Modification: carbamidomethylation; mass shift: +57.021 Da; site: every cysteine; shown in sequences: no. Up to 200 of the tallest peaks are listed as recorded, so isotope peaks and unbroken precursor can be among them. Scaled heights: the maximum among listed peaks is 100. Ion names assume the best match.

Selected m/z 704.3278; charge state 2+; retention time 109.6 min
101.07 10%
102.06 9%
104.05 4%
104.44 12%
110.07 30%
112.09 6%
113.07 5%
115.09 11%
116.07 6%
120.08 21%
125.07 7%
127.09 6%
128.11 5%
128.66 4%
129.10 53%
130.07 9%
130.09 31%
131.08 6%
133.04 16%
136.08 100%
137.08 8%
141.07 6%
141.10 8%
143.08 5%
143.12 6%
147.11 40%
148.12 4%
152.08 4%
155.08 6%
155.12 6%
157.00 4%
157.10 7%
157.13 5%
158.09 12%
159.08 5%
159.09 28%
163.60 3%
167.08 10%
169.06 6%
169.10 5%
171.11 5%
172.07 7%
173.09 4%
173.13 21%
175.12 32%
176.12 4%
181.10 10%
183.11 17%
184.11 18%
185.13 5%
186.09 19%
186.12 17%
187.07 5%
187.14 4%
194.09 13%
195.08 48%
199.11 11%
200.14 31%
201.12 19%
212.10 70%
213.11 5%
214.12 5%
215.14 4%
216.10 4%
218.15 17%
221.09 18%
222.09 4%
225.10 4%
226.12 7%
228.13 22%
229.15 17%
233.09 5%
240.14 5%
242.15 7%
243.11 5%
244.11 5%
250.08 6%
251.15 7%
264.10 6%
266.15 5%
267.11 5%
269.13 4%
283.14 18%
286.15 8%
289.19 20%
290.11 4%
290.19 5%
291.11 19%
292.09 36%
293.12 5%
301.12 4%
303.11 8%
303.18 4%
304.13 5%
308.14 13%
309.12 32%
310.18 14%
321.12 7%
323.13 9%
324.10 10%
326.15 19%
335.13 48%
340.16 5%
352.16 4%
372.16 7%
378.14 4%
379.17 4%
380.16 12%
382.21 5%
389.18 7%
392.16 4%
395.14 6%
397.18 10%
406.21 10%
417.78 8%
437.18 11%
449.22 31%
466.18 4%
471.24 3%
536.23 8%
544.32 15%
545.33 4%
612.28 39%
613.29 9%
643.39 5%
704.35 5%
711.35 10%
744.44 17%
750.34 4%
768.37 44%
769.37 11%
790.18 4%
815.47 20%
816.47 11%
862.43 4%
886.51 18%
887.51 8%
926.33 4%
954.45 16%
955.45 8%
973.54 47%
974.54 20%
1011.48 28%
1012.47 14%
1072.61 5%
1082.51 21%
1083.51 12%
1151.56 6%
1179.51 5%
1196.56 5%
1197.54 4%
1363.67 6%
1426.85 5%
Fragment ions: 147.11 [y1 +K], 218.15 [y2 +A], 289.19 [y3 +A], 449.22 [y4 +C], 612.28 [y5 +Y], 711.35 [y6 +V], 768.37 [y7 +G], 954.45 [y8 +W], 1011.48 [y9 +G], 1082.51 [y10 +A], 1196.56 [y11 +N], 212.10 [b2 +NP], 326.15 [b3 +N], 397.18 [b4 +A], 129.10 [y1-H2O], 130.09 [y1-NH3], 200.14 [y2-H2O], 201.12 [y2-NH3], 194.09 [b2-H2O], 195.08 [b2-NH3], 308.14 [b3-H2O], 309.12 [b3-NH3], 379.17 [b4-H2O], 380.16 [b4-NH3], 437.18 [b5-NH3], 184.11 [a2], 115.09 [int(AA-CO)], 143.08 [int(AA)], 157.10 [int(GV)], 158.09 [int(NA-CO)], 186.09 [int(NA)], 243.11 [int(NAG)], 244.11 [int(GW)], 283.14 [int(PNA)], 303.11 [int(CAA)], 324.10 [int(YC)], 340.16 [int(PNAG)], 372.16 [int(AGWG)], 395.14 [int(YCA)], 466.18 [int(YCAA)], 133.04 [imm(C(cam))], 136.08 [imm(Y)], 159.09 [imm(W)], 137.08 [imm(Y) iso1], 148.12 [y1 iso1], 213.11 [b2 iso1], 290.19 [y3 iso1], 613.29 [y5 iso1], 955.45 [y8 iso1], 1012.47 [y9 iso1]
Candidate: NPNAGWGVYCAAK, 99%
Modified residues: only the fixed ones | Elemental formula: C62H90N18O18S | Monoisotopic mass: 1406.6401 Da | Error: +0.7 ppm | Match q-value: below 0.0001 | Protein's organism: Bordetella bronchiseptica
Likely also present: YGNVSAATVGAIQR/2 at m/z 703.87, with 175.12 [y1], 221.09 [b2], 303.18 [y2], 335.13 [b3], 544.32 [y5], 643.39 [y6], 744.44 [y7], 815.47 [y8], 886.51 [y9], 973.54 [y10], 1072.61 [y11]

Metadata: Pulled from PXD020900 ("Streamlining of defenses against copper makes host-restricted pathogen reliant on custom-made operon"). Species: Bordetella bronchiseptica. The sample: material: cells; medium: Stainer-Scholte medium. Digestion: trypsin. The spectra were recorded on Q Exactive.